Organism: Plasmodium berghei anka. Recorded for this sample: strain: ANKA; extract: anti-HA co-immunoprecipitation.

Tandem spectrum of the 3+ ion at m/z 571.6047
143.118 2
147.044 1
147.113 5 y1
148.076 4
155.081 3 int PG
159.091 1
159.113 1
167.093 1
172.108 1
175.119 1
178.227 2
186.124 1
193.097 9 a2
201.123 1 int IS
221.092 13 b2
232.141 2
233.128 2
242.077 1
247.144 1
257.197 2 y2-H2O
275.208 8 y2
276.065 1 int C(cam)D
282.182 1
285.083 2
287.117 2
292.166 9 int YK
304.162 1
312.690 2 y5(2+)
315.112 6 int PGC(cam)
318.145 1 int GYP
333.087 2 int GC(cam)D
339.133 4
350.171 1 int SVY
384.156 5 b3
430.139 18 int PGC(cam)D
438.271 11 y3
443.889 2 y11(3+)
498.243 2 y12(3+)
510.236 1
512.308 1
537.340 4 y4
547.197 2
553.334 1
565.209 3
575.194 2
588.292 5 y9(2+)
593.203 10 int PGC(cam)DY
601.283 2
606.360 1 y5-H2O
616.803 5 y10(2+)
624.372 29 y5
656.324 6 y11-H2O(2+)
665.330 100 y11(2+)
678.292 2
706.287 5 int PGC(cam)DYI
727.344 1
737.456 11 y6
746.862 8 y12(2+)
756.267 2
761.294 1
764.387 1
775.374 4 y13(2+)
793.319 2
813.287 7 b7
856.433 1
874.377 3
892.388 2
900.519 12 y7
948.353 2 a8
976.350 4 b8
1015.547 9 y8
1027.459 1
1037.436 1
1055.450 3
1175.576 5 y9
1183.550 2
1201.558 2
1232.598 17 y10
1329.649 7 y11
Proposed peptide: YGYPGC(cam)DYISVYKK (almost certain, 99%)
Modified residues: carbamidomethylation on C6 | Precursor mass error: +0.4 ppm | Bond coverage: 13 of 13 | Measured neutral mass: 1711.792 Da | Stretches of unproven order: none